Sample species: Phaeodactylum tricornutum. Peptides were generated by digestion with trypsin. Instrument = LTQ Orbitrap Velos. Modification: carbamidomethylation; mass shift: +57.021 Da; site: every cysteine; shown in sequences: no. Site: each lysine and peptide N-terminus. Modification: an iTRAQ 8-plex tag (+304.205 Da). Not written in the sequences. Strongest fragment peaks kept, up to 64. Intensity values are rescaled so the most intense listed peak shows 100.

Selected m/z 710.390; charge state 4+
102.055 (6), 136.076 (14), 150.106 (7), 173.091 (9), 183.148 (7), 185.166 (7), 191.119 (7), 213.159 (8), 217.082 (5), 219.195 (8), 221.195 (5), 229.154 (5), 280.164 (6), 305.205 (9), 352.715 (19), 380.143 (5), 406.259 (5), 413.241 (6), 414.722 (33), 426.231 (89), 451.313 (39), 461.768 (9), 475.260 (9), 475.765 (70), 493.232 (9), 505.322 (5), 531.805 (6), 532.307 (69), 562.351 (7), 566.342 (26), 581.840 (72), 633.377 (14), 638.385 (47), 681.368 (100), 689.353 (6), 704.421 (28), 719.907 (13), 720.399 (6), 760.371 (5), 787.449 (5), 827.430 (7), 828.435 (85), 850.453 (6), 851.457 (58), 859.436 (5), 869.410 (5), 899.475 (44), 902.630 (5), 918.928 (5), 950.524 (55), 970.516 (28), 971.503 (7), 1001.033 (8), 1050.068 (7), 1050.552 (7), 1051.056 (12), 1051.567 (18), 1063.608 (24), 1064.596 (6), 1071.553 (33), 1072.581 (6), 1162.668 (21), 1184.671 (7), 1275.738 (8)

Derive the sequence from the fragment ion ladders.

The precursor sits at m/z 710.390 with charge 4+, so the neutral mass is 2837.531 Da.

Stepping through the y ions from the C-terminus, beginning from water plus a proton (19.018):
y1 451.313: +432.295 = K(+304.21)
y2 566.342: +115.029 = D
y3 681.368: +115.026 = a mass that would fit D
y4 828.435: +147.067 = F
y5 899.475: +71.040 = A
y6 970.516: +71.041 = A
y7 1071.553: +101.037 = T
What is left from the last y ion to MH+: 1766.99 = an unread stretch

b ladder, starting at 1.007 for a proton, read from the N-terminus:
b1 406.259: +405.252 = T with the terminal +304.21
b2 505.322: +99.063 = V
b3 562.351: +57.029 = G
b4 633.377: +71.026 = A
b5 704.421: +71.044 = A
b6 851.457: +147.036 = M(+15.99)
b7 950.524: +99.067 = V
b8 1063.608: +113.084 = L/I
b9 1162.668: +99.060 = V

The complement of y 1071.553 lies 605.32 from b 1162.668: an unread stretch

These singly charged ions give only part of the sequence: TVGAAM[Oxidation]VLV{605.32}TAAF{115.026}DK. Read L as L or I.

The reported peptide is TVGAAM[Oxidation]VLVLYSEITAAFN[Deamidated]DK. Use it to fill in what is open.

The gap of 605.32 is LYSEI, calculated 605.306.
The gap of 115.026 is N[Deamidated], calculated 115.027.
Whole peptide: calculated 2837.535 Da, measured 2837.531.

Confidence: confident
Marked peaks: {"y3+": 681.37, "y4+": 828.44, "b6+": 851.46, "b7+": 950.52, "y5+": 899.48, "y1+": 451.31, "y4++": 414.72, "y7+": 1071.55, "b5+": 704.42, "y6+": 970.52, "y2+": 566.34, "b8+": 1063.61, "b9+": 1162.67, "b4+": 633.38, "immonium Y": 136.08, "int TA": 173.09, "int VL": 213.16, "int VL-CO": 185.17, "b3+": 562.35, "immonium E": 102.06, "int YSE": 380.14, "b2+": 505.32, "int SE": 217.08, "b1+": 406.26}